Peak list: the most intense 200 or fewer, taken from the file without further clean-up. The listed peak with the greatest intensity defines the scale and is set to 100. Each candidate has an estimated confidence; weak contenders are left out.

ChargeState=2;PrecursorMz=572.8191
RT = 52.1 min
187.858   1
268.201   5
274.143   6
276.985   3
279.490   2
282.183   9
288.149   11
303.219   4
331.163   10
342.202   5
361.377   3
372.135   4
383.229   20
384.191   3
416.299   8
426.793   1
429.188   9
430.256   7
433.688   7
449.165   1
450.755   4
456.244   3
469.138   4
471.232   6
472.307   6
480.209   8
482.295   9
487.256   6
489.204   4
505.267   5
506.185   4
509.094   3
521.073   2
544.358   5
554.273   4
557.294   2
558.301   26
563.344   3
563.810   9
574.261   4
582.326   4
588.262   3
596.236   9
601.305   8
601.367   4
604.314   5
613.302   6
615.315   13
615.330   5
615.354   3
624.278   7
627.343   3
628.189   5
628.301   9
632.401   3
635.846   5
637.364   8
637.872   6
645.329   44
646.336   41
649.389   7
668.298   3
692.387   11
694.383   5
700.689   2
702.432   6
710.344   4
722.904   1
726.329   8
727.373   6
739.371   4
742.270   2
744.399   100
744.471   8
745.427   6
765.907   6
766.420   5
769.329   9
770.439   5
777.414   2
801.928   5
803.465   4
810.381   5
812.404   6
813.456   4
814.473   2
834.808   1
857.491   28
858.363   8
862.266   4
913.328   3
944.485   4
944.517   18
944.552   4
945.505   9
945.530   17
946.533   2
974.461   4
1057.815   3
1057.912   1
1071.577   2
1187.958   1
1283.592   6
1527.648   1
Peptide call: SISIVSPTANR
Certainty: 0.99
Modifications: none
Chemical formula: C48H85N15O17
Calculated monoisotopic mass: 1143.6248 Da
Error: -1.0 ppm
Intensity explained: 35%
Protein match: Sterol regulatory element-binding protein cleavage-activating protein (scp1, O43043)
Measured neutral mass: 1143.624 Da
Ions assigned: 383.229 [b4-H2O] | 384.191 [int(PTAN)] | 482.295 [b5-H2O] | 558.301 [y5] | 563.810 [parent-H2O²⁺] | 628.301 [y6-NH3] | 645.329 [y6] | 727.373 [y7-NH3] | 744.399 [y7] | 857.491 [y8] | 944.517 [y9]

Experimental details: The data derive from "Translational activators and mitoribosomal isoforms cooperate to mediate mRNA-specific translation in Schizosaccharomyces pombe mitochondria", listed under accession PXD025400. The sample material stems from Schizosaccharomyces pombe 927. Protease: trypsin. The data come from timsTOF Pro.